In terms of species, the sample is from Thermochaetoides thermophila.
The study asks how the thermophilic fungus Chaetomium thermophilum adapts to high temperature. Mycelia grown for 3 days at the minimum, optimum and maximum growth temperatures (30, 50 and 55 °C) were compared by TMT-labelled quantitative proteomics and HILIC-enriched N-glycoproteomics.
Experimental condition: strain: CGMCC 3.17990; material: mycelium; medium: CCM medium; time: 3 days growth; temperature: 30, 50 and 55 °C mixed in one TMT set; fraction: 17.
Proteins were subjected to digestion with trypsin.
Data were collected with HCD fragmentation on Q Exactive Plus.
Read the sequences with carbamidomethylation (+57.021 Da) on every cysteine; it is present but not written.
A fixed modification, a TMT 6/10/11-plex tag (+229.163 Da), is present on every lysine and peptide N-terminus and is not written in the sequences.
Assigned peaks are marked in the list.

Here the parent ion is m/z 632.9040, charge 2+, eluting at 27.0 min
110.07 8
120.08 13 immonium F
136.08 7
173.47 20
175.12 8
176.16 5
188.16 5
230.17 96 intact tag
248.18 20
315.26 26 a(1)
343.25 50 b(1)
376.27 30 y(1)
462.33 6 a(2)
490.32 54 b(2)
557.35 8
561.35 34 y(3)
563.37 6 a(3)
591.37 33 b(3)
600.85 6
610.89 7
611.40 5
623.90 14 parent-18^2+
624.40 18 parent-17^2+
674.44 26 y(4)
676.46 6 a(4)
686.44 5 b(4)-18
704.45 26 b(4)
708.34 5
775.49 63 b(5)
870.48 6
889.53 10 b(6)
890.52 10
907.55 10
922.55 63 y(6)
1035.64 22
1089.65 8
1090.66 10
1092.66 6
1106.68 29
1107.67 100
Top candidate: LFTLANK - very strong
Calculated monoisotopic mass: 1263.7957 Da
Explained intensity: 66%
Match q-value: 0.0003
From protein: Zn(2)-C6 fungal-type domain-containing protein (CTHT_0011190, G0S0T7)
Precursor neutral mass: 1263.793 Da